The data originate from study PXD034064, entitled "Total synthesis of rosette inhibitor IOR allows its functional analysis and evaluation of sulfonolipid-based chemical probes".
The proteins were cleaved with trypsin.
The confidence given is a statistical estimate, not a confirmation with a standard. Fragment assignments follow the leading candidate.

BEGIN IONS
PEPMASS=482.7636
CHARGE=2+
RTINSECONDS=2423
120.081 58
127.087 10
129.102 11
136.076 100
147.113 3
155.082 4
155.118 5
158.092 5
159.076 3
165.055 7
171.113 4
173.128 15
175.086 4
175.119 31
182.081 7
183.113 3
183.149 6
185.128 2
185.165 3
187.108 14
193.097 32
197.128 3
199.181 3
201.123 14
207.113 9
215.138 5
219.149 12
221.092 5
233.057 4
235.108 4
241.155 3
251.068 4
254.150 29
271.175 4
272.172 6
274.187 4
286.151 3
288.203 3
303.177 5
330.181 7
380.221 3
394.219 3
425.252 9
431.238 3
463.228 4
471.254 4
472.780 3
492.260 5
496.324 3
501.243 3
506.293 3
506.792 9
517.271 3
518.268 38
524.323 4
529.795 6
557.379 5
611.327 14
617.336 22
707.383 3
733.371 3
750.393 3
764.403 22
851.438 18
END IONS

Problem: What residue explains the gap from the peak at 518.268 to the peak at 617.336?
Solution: Gap 99.068: valine (V), residue mass 99.068.

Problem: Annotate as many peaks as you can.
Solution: 175.119 [y1+ +R], 303.177 [y3+ +GA], 431.238 [y4+ +Q], 518.268 [y5+ +S], 617.336 [y6+ +V], 764.403 [y7+ +F], 851.438 [y8+ +S], 201.123 [b2+ +LS], 158.092 [y1-NH3+], 286.151 [y3-NH3+], 501.243 [y5-NH3+], 183.113 [b2-H2O+], 330.181 [b3-H2O+], 173.128 [a2+], 120.081 [imm. F]

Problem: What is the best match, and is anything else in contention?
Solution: LSFVSQGAR [very high, 99%]

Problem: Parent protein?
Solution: MYCBP-associated protein (PTSG_00398, F2TWD2, Salpingoeca rosetta), residues 317 to 325.

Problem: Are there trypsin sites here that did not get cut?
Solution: None were missed.